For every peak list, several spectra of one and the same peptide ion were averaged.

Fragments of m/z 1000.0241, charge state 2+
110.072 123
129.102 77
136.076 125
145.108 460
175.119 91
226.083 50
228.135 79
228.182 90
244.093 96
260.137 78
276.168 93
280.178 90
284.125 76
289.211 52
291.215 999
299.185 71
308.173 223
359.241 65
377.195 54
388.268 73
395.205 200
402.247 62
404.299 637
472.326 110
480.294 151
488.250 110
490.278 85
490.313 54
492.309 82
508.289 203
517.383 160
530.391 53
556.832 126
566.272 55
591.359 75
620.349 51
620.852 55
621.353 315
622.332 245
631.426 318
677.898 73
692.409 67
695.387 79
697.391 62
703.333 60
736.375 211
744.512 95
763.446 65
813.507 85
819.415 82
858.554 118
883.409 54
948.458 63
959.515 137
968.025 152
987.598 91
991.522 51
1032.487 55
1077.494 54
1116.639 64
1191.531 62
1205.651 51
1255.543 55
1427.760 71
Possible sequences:
1. (+144.10)-YSLNNM(+15.99)EENINILK(+144.10): confident
Modifications: an iTRAQ 4-plex tag on the N-terminus, oxidation on M6 and an iTRAQ 4-plex tag on K14; Elemental formula: C81[13C]6H143N21[15N]2O28S; Theoretical neutral mass: 1998.0336 Da; Bonds covered: 13 of 13; Stretches of unproven order: none
Fragment ions:
291.215 y1
404.299 y2
145.108 tag ion
631.426 y4
622.332 b4
308.173 b1
736.375 b5
508.289 b3
395.205 b2
517.383 y3
968.025 prec-CH4SO 2+
480.294 a3
136.076 immonium Y
858.554 y6
244.093 internal EN
744.512 y5
987.598 y7
280.178 a1
490.278 b3-H2O
819.415 b6-CH4SO
228.135 internal LN
1427.760 y11-CH4SO
1116.639 y8
948.458 b7-CH4SO
1191.531 b9-CH4SO
1255.543 b9
377.195 b2-H2O
1077.494 b8-CH4SO
883.409 b6
226.083 internal EN-H2O

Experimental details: organism=Plasmodium falciparum. Method used for fragmentation: HCD.